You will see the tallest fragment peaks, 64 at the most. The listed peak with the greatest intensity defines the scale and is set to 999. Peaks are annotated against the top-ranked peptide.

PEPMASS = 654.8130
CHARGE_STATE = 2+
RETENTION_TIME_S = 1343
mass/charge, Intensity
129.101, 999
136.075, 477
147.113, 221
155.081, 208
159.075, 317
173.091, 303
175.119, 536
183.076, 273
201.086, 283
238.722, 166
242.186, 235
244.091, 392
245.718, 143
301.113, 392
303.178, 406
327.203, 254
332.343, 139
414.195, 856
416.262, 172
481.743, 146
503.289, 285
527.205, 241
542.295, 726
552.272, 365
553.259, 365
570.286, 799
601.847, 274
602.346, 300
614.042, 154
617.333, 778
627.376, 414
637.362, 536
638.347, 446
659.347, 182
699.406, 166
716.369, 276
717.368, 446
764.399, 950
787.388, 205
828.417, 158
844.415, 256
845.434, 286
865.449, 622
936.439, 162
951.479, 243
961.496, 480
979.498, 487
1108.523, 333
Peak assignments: 175.119 -> y1 | 303.178 -> y2 | 416.262 -> y3 | 503.289 -> y4 | 617.333 -> y5 | 764.399 -> y6 | 865.449 -> y7 | 979.498 -> y8 | 1108.523 -> y9 | 201.086 -> b2 | 961.496 -> y8-H2O | 481.743 -> y8-NH3(2+) | 183.076 -> b2-H2O | 527.205 -> b5-H2O | 173.091 -> a2
Possible peptides: {"EAENTFNSIQR": "99%"}
PTMs: none | Formula: C54H85N17O21 | Precursor error: +0.7 ppm | Share of listed intensity explained: 35% | Source protein: THO complex subunit 7 (CELE_F14H3.5, O45361) | Residues: 48-58 | Organism: Caenorhabditis elegans | Stretches of unproven order: E1-A2

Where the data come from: Sample organism: Caenorhabditis elegans. The sample: material: embryos; treatment: heat stress (26 °C); extract: GFP-Trap immunoprecipitation. The digest was prepared with trypsin. Instrument: Orbitrap Exploris 480; fragmentation: HCD.